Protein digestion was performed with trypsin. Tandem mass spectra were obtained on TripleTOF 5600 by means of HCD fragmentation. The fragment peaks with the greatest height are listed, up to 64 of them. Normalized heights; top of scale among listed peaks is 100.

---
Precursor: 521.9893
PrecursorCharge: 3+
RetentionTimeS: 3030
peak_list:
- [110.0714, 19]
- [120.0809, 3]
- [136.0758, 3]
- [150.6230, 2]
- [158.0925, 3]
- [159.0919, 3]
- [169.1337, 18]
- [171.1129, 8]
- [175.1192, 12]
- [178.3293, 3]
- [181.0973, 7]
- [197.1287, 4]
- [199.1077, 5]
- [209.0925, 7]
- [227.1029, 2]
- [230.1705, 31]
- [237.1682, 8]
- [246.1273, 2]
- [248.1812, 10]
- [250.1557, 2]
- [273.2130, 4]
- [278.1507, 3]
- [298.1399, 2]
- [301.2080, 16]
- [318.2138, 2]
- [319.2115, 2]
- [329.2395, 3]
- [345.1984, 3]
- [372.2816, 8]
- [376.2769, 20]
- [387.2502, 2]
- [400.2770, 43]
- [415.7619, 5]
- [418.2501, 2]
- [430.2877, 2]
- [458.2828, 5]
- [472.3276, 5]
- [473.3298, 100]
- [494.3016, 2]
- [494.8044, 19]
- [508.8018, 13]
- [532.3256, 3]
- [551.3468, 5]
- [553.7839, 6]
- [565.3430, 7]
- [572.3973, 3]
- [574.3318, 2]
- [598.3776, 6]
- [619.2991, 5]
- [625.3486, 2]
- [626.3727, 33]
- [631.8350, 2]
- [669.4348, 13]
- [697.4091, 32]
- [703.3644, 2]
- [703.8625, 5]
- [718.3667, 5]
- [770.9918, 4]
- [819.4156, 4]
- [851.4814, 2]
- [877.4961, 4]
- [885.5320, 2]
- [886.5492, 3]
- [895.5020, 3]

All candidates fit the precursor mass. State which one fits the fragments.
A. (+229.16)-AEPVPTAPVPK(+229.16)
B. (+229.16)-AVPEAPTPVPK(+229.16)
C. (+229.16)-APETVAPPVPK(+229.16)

(+229.16)-AVPEAPTPVPK(+229.16), option B. Matched ions (b and y): 7 for A, 9 for B and 6 for C.

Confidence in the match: secure, 99%
Assignments:
473.33 → y2
400.28 → b2
626.37 → b4
697.41 → b5
230.17 → cleaved tag
376.28 → y1
169.13 → int VP-CO
301.21 → b1
372.28 → a2
237.17 → y2^2
171.11 → int PT-CO
181.10 → int PT-H2O
209.09 → int PE-H2O
598.38 → a4
199.11 → int PT
197.13 → int VP
273.21 → a1
877.50 → b7-H2O
572.40 → y3
895.50 → b7
227.10 → int PE
574.33 → y9-NH3^2
298.14 → int PEA